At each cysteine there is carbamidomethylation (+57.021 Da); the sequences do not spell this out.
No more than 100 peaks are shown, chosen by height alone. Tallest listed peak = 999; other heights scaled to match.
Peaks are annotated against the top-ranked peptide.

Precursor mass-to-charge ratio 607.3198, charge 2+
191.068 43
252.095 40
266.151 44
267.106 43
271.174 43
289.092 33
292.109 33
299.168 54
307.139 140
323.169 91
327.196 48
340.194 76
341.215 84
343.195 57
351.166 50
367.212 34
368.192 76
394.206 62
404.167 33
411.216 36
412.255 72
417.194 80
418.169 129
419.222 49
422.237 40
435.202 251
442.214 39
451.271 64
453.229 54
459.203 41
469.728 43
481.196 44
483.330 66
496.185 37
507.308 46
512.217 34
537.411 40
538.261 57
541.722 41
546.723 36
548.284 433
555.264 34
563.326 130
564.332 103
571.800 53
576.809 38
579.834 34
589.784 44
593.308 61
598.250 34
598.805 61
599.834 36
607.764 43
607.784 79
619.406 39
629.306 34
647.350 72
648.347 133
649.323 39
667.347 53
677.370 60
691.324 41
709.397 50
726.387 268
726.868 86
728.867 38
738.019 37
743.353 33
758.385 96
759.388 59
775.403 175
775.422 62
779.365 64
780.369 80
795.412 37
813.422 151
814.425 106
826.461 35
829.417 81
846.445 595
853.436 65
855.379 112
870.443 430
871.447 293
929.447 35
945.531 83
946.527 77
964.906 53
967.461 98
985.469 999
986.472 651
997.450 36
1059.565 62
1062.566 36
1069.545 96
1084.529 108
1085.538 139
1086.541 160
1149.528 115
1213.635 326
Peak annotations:
846.445	y7
548.284	y4
1213.635	p
435.202	y3
307.139	y2
648.347	b7-H2O
418.169	y3-NH3
758.385	y6-NH3
341.215	int(QVI)
945.531	y8
829.417	y7-NH3
417.194	y3-H2O
946.527	y8 M+1
368.192	b4
412.255	int(AQVI)
647.350	y5
775.422	y6
1059.565	y9
598.805	p-NH3^2+
759.388	y6-NH3 M+1
351.166	b4-NH3
252.095	b3-NH3
649.323	b7-NH3
Assignment: GPNVAQVIQCK
Match confidence: almost certain, 99%
Runners-up: -
Precursor mass error: -2.8 ppm; Share of listed intensity explained: 31%; Bond coverage: 8 of 10; Measured neutral mass: 1212.625 Da; Stretches of unproven order: G1-P2, C10-K11
Another precursor seems to contribute: KVDGSYGAFLR [z=2] - b3 343.195, y5 563.326, y6 726.387, y7 813.422, y8 870.443, y9 985.469

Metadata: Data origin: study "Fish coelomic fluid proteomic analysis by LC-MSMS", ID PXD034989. Proteins were cut into peptides with trypsin. Mass spectrometer: timsTOF Pro.